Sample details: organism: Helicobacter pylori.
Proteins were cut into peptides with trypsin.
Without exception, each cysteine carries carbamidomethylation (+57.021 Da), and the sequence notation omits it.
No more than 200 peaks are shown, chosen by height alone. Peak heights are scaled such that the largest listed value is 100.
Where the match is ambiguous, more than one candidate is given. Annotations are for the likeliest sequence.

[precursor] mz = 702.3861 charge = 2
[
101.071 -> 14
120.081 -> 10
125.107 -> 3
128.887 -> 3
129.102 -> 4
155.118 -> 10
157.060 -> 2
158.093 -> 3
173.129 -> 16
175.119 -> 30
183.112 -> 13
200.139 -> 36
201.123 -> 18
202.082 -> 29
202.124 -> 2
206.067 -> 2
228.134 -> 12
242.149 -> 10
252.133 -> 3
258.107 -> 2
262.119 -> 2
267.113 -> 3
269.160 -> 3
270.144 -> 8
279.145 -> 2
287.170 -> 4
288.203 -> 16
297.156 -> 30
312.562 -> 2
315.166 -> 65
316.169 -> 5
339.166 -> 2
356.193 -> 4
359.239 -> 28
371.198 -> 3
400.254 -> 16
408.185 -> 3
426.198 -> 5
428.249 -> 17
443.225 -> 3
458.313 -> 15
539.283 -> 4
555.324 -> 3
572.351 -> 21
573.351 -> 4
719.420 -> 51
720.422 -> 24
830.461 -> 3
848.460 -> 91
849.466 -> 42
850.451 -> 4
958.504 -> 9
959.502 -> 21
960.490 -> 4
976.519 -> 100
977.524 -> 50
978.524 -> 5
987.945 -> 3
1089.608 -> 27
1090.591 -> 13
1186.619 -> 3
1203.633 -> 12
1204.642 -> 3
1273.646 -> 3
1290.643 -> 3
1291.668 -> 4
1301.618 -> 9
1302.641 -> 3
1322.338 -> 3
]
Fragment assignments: 175.119: y1; 288.203: y2; 359.239: y3; 458.313: y4; 572.351: y5; 719.420: y6; 848.460: y7; 976.519: y8; 1089.608: y9; 201.123: b2; 315.166: b3; 428.249: b4; 158.093: y1-NH3; 555.324: y5-NH3; 958.504: y8-H2O; 959.502: y8-NH3; 1186.619: y10-NH3; 1273.646: y11-NH3; 183.112: b2-H2O; 297.156: b3-H2O; 539.283: b5-NH3; 173.129: a2; 287.170: a3; 400.254: a4; 200.139: NL-CO internal; 202.082: SN internal; 228.134: NL internal; 242.149: LQ internal; 258.107: QE internal; 262.119: FN internal; 356.193: NLQ internal; 443.225: SNLQ internal; 101.071: immonium Q; 120.081: immonium F; 316.169: b3 iso1; 573.351: y5 iso1; 720.422: y6 iso1; 849.466: y7 iso1; 977.524: y8 iso1; 978.524: y8 iso2
Peptide candidates:
  LSNLQEFNVALR 0.99
Mods: none; Error: +0.6 ppm; Matched intensity: 87%; Bonds covered: 10 of 11; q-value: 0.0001; Residues the ladder does not order: L1-S2